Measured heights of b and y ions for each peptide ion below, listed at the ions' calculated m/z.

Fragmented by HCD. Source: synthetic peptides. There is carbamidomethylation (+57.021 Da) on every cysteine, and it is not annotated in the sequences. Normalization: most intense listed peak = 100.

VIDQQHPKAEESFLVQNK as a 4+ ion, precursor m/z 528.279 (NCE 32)
131.081 2 y2++
147.113 34 y1
195.111 3 y3++
213.160 36 b2
244.645 7 y4++
261.156 48 y2
301.187 9 y5++
328.187 6 b3
389.214 34 y3
456.245 3 b4
482.759 4 y8++
488.283 100 y4
573.799 4 b10++
584.304 5 b5
601.367 61 y5
633.318 29 y16+++
638.320 8 b11++
655.334 6 b17+++
671.013 12 y17+++
681.836 29 b12++
695.372 14 y12++
721.363 11 b6
748.435 17 y6
755.370 15 b13++
763.902 4 y13++
835.467 6 y7
949.474 7 y16++

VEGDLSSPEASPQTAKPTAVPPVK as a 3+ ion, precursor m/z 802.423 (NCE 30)
147.113 3 y1
229.118 37 b2
286.140 13 b3
343.234 8 y3
401.167 27 b4
440.287 100 y4
514.251 7 b5
601.283 4 b6
667.396 25 y13++
688.315 4 b7
710.912 12 y14++
746.430 7 y15++
785.368 5 b8
808.493 21 y8
810.951 5 y16++
859.478 92 y17++
902.994 34 y18++
936.588 5 y9
946.510 44 y19++
1003.052 9 y20++
1080.545 5 b22++
1089.076 13 y22++
1333.784 21 y13
1420.816 7 y14

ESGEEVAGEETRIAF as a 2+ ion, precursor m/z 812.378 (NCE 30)
166.086 7 y1
217.082 4 b2
237.123 5 y2
274.103 9 b3
403.146 16 b4
506.309 5 y4
532.189 13 b5
607.356 15 y5
631.257 9 b6
637.778 5 b12++
694.320 2 b13++
702.294 4 b7
729.839 1 b14++
736.399 16 y6
759.316 2 b8
865.441 12 y7
922.463 73 y8
993.500 100 y9
1092.568 31 y10
1221.611 17 y11
1274.550 3 b12
1350.654 2 y12
1407.675 4 y13

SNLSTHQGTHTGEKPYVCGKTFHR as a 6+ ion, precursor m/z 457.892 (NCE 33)
175.119 82 y1
202.082 53 b2
230.127 13 y3++
280.651 14 y4++
312.178 49 y2
315.166 11 b3
422.213 53 y10+++
453.224 75 y7++
459.246 95 y3
502.758 47 y8++
526.933 18 y13+++
560.294 100 y4
560.616 35 y14+++
584.290 56 y9++
606.302 23 y15+++
632.816 95 y10++
658.992 18 y17+++
688.389 27 y5
696.864 17 y11++
745.410 48 y6
840.420 20 y14++
905.441 45 y7
1004.509 16 y8

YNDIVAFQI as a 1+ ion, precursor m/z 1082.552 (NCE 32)
260.160 7 y2
278.114 20 b2
393.140 100 b3
407.229 2 y3
506.225 18 b4
605.293 5 b5
676.330 2 b6

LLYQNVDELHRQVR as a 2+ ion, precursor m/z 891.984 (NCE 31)
175.119 46 y1
227.175 21 b2
274.187 6 y2
390.239 6 b3
402.246 15 y3
469.270 100 y7++
518.297 7 b4
526.783 5 y8++
558.347 5 y4
576.318 6 y9++
632.340 7 b5
633.339 8 y10++
691.365 1 b11++
695.406 5 y5
697.368 10 y11++
731.409 8 b6
755.394 9 b12++
778.900 26 y12++
804.928 12 b13++
808.490 19 y6
835.442 7 y13++
846.436 23 b7
937.533 51 y7
975.478 6 b8
1052.560 6 y8
1088.562 2 b9
1151.628 2 y9
1225.621 3 b10
1265.671 4 y10
1381.722 5 b11
1393.729 1 y11
1509.781 3 b12
1608.849 17 b13

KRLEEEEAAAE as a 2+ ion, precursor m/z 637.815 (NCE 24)
148.060 16 y1
219.098 29 y2
285.203 1 b2
290.135 7 y3
361.172 4 y4
393.211 1 b6++
457.733 3 b7++
490.214 2 y5
493.251 30 b8++
527.330 2 b4
528.770 100 b9++
564.288 99 b10++
619.257 1 y6
656.373 3 b5
748.300 1 y7
785.415 3 b6
914.458 6 b7
985.495 12 b8
1056.532 22 b9
1127.569 6 b10
1146.527 1 y10

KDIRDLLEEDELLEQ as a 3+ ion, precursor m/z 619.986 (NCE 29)
147.076 100 y1
244.129 4 b2
276.119 19 y2
357.213 2 b3
389.203 4 y3
427.758 1 b7++
492.280 3 b8++
513.314 1 b4
556.801 5 b9++
614.314 24 b10++
628.341 2 b5
678.836 86 b11++
735.378 95 b12++
741.425 6 b6
791.920 43 b13++
854.509 7 b7
856.441 24 b14++
983.552 8 b8
1112.595 4 b9
1227.622 3 b10
1356.664 4 b11
1469.748 2 b12

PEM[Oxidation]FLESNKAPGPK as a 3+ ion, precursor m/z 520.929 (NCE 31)
147.113 20 y1
227.103 54 b2
244.166 24 y2
299.190 7 y6++
301.187 14 y3
356.211 8 y7++
374.138 38 b3
398.240 100 y4
399.727 54 y8++
464.248 17 y9++
469.277 65 y5
520.790 51 y10++
582.274 12 b10++
594.325 23 y11++
597.372 30 y6
630.800 3 b11++
634.291 26 b5
659.311 17 b12++
667.842 51 y12++
711.415 23 y7
732.364 50 y13++
763.333 18 b6
798.447 36 y8
927.489 19 y9
1040.573 8 y10
1187.642 4 y11

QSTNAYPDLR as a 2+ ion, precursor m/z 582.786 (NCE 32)
175.119 8 y1
216.098 13 b2
288.203 100 y2
317.146 2 b3
332.177 1 y5++
403.230 3 y3
431.188 1 b4
500.283 53 y4
502.226 1 b5
663.346 30 y5
665.289 1 b6
734.383 19 y6
848.426 15 y7
949.474 19 y8
1036.506 7 y9

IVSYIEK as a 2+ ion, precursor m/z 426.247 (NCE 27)
147.113 4 y1
213.160 18 b2
276.155 13 y2
300.192 1 b3
320.171 1 y5++
369.705 1 y6++
389.239 10 y3
463.255 1 b4
552.303 5 y4
639.335 100 y5
738.403 36 y6

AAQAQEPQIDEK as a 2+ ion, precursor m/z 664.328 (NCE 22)
143.081 10 b2
147.113 7 y1
271.140 49 b3
276.155 12 y2
342.177 38 b4
391.182 33 y3
470.236 25 b5
493.743 2 y8++
504.266 10 y4
529.262 1 y9++
593.291 55 y10++
599.278 46 b6
628.810 10 y11++
632.325 1 y5
729.378 100 y6
824.390 4 b8
858.420 59 y7
937.474 20 b9
986.479 50 y8
1052.501 7 b10
1057.516 70 y9
1181.543 5 b11
1185.575 5 y10